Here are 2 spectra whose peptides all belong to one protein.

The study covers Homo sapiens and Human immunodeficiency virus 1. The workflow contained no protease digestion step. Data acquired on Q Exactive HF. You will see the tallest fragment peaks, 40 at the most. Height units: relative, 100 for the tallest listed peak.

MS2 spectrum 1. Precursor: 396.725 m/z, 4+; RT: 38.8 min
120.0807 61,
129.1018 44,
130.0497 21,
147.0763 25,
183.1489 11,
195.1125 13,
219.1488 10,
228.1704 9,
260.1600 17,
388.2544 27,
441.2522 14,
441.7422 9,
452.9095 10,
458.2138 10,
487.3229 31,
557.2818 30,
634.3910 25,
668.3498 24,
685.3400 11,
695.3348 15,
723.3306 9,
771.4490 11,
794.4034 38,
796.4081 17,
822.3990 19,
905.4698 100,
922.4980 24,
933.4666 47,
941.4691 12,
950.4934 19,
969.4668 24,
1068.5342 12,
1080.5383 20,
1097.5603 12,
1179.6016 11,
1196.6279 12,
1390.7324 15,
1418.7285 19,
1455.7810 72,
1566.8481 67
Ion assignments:
  147.08 y1
  260.16 y2
  388.25 y3
  487.32 y4
  634.39 y5
  771.45 y6
  452.91 y10+++
  1455.78 y11
  228.17 b2
  950.49 b7
  1097.56 b8
  1196.63 b9
  130.05 y1-NH3
  441.74 y7-NH3++
  668.35 b5-NH3
  796.41 b6-NH3
  933.47 b7-NH3
  1080.54 b8-NH3
  1179.60 b9-NH3
  922.50 a7
  458.21 int WRD
  557.28 int VWRD
  120.08 imm(F)
Peptide matches:
1) KVWRDQHFVKIQ	0.99

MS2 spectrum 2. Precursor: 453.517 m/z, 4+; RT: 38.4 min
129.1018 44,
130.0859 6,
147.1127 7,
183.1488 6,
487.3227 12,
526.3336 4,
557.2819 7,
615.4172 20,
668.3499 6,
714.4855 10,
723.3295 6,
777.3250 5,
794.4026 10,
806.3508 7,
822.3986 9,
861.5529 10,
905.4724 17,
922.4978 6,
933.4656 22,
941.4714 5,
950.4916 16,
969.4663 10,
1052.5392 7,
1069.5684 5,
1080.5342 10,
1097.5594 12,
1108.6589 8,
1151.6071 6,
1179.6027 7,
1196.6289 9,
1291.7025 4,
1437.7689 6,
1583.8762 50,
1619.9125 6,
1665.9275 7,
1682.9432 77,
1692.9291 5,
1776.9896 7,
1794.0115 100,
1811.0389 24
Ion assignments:
  147.11 y1
  487.32 y4
  615.42 y5
  714.49 y6
  861.55 y7
  1583.88 y12
  1682.94 y13
  950.49 b7
  1097.56 b8
  1196.63 b9
  129.10 y1-H2O
  130.09 y1-NH3
  1665.93 y13-NH3
  668.35 b5-NH3
  933.47 b7-NH3
  1080.53 b8-NH3
  1179.60 b9-NH3
  922.50 a7
  1069.57 a8
  1811.04 precursor
  557.28 int VWRD
Peptide matches:
1) KVWRDQHFVKIQVK	0.99

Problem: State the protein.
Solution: Transferrin receptor protein 1 (TFRC, P02786, Homo sapiens).

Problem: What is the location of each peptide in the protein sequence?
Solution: KVWRDQHFVKIQ (180-191), KVWRDQHFVKIQVK (180-193).

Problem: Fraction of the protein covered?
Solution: Coverage: 14 of 760 residues, 2%.